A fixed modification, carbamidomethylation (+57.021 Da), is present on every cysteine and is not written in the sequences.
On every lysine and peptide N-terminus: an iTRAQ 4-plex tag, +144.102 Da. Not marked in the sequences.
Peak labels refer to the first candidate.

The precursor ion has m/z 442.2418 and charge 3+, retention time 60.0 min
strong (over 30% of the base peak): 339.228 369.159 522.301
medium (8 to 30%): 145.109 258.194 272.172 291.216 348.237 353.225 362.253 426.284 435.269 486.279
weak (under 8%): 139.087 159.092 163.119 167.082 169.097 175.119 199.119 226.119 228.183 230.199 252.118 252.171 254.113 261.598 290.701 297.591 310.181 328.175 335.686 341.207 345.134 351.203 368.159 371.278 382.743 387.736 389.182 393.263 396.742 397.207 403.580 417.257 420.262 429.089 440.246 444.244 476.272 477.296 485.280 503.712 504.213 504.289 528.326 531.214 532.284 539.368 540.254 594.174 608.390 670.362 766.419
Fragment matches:
y1 291.216
y2 348.237
y3 435.269
y4 522.301
y5²⁺ 310.181
b1 258.194
b3 426.284
b4 539.368
y3-H2O 417.257
y4-H2O 504.289
y9-H3PO4²⁺ 485.280
b5-H3PO4 608.390
a1 230.199
intact tag 145.109
First choice: IPALS(ph)PSSGK [firm]
Monoisotopic mass: 1323.7043 Da | Backbone bonds with an ion: 8 of 9 | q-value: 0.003 | Source protein: Sickle tail protein homolog (KIAA1217, Q5T5P2) | Species: Homo sapiens | Precursor neutral mass: 1323.704 Da | Order not shown by the fragments: P2-A3

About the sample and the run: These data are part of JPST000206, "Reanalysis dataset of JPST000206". Organism of origin: Homo sapiens. Quantitative phosphoproteomics comparing a metastatic clone of the colorectal cancer cell line HCT116 with its non-metastatic parent clone. Conditions of this sample: strain: HCT116; material: cells; extract: IMAC phosphopeptide enrichment; itraq mix: metastatic clone (116, 117) and non-metastatic parent clone (114, 115). Digestion enzyme: trypsin. MS used: LTQ Orbitrap Velos.